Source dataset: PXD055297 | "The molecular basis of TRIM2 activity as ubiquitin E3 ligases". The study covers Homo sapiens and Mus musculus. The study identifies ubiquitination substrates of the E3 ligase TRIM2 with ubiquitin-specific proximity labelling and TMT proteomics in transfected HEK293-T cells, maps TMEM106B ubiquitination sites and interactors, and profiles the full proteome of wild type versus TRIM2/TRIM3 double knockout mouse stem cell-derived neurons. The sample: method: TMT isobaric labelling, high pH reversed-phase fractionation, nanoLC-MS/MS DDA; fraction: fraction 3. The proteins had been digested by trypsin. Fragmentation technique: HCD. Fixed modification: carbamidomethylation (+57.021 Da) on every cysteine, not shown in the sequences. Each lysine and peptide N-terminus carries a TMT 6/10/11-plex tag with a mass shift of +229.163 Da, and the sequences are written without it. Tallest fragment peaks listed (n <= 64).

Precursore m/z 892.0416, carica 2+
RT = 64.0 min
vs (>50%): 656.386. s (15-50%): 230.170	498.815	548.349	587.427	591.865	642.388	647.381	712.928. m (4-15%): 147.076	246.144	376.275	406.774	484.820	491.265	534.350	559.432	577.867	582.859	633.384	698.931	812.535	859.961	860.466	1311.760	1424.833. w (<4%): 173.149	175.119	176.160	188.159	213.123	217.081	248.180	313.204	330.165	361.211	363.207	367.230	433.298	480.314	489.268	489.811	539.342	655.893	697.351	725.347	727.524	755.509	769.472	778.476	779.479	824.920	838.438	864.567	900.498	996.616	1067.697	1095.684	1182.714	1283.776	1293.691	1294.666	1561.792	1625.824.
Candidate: KPAGPSVSELIVQ - high, 99%
PTMs: only the fixed ones; Elemental formula: C75[13C]8H141N17[15N]2O23; Mass error: +1.7 ppm; Observed mass: 1782.069 Da
Annotated peaks: y_1 at 147.076, int. SE at 217.081, tag ion at 230.170, y_2 at 246.144, int. SEL at 330.165, b_6-H2O++ at 489.811, b_6++ at 498.815, b_7-H2O++ at 539.342, b_7++ at 548.349, a_1 at 559.432, b_8-H2O++ at 582.859, b_1 at 587.427, b_8++ at 591.865, b_9-H2O++ at 647.381, b_9++ at 656.386, b_10++ at 712.928, a_3 at 727.524, b_3 at 755.509, b_11++ at 769.472, b_4 at 812.535, b_6 at 996.616, a_7 at 1067.697, b_7 at 1095.684, b_8 at 1182.714, a_9 at 1283.776, b_9 at 1311.760, b_10 at 1424.833